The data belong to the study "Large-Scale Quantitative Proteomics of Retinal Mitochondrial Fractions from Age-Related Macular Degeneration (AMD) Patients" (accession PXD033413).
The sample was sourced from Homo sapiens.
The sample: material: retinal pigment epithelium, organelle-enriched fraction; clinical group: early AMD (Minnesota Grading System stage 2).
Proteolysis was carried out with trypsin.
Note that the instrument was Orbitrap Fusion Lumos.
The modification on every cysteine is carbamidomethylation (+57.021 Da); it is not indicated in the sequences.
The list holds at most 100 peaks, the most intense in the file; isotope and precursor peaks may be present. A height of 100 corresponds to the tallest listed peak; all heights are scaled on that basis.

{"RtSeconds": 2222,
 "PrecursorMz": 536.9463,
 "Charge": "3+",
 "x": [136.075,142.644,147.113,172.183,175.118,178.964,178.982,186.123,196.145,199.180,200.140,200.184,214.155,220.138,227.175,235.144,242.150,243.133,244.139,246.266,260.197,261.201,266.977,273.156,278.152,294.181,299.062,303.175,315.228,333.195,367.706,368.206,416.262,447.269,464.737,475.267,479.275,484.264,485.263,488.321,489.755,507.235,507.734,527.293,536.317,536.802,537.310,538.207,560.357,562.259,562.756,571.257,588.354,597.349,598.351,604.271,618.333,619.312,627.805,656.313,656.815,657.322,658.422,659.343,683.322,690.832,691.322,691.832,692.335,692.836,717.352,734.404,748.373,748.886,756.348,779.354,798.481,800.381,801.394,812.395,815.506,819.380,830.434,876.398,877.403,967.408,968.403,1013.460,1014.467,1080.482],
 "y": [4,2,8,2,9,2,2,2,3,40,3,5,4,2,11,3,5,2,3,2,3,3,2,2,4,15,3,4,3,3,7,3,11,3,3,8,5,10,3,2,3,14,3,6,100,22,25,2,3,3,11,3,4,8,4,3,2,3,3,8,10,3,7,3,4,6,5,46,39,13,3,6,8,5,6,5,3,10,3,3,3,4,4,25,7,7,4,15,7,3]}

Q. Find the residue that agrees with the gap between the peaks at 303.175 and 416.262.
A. The peaks are 113.087 apart, matching leucine or isoleucine (L/I) with residue mass 113.084.

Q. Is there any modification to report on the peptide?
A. No reportable modification.

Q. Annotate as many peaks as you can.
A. y1 175.12; a2 199.18; a2 13C 200.18; internal IQ-CO 214.16; b2 227.18; internal IQ 242.15; y3 303.18; y4 416.26; y9 2+ 507.24; y9 2+ 13C 507.73; y10-H2O 2+ 562.26; y10-NH3 2+ 562.76; y10 2+ 571.26; y11 2+ 627.81; y12 2+ 656.31; y12 2+ 13C 656.82; y12 2+ 13C2 657.32; y6 659.34; y13-NH3 2+ 683.32; y13 2+ 691.83; y13 2+ 13C 692.34; y13 2+ 13C2 692.84; y14 2+ 748.37; y7 819.38; y8 876.40; y8 13C 877.40; y9 1013.46; y9 13C 1014.47

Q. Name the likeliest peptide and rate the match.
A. LIAGIQHGCQDIGAR
Estimated confidence: 99%

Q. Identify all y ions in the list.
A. y1, y3, y4, y6, y7, y8, y9, y10, y11, y12, y13 and y14.